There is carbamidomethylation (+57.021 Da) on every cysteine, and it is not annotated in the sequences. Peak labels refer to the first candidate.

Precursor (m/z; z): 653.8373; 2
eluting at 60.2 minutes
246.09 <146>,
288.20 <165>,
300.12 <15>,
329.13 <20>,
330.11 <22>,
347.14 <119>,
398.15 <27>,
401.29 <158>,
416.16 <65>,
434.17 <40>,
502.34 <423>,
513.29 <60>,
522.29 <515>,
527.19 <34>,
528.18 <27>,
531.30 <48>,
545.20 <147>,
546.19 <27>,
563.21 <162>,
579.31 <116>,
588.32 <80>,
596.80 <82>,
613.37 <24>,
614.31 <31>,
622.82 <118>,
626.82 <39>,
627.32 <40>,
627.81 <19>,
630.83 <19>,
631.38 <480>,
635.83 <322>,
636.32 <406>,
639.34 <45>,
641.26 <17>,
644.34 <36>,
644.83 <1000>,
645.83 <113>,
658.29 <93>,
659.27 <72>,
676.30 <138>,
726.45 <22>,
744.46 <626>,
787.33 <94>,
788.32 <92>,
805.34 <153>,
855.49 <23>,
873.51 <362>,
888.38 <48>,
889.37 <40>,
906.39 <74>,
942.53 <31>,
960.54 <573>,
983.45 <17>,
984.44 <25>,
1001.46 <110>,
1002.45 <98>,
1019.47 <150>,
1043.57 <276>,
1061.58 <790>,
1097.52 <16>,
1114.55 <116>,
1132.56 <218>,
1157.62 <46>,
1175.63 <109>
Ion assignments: 288.20 -> y2, 401.29 -> y3, 502.34 -> y4, 631.38 -> y5, 744.46 -> y6, 873.51 -> y7, 960.54 -> y8, 1061.58 -> y9, 531.30 -> y9^2, 1175.63 -> y10, 588.32 -> y10^2, 246.09 -> b2, 347.14 -> b3, 434.17 -> b4, 563.21 -> b5, 676.30 -> b6, 805.34 -> b7, 906.39 -> b8, 1019.47 -> b9, 1132.56 -> b10, 613.37 -> y5-H2O, 726.45 -> y6-H2O, 855.49 -> y7-H2O, 942.53 -> y8-H2O, 1043.57 -> y9-H2O, 522.29 -> y9-H2O^2, 1157.62 -> y10-H2O, 579.31 -> y10-H2O^2, 329.13 -> b3-H2O, 330.11 -> b3-NH3, 416.16 -> b4-H2O, 545.20 -> b5-H2O, 546.19 -> b5-NH3, 658.29 -> b6-H2O, 659.27 -> b6-NH3, 787.33 -> b7-H2O, 788.32 -> b7-NH3, 888.38 -> b8-H2O, 889.37 -> b8-NH3, 1001.46 -> b9-H2O, 1002.45 -> b9-NH3, 1114.55 -> b10-H2O, 644.83 -> precursor-H2O^2
Peptide: MNTSELETLIR (very strong, 99%)
PTMs: none | Chemical formula: C54H95N15O20S | Mass error: +0.1 ppm

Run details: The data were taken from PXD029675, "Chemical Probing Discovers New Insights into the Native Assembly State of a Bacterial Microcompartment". Species sampled: Salmonella enterica subsp. enterica serovar Typhimurium str. LT2. Sample conditions: strain: LT2; treatment: DSSO cross-linker. Enzymatic digestion was performed using trypsin. Run on Orbitrap Fusion Lumos, fragmented with CID.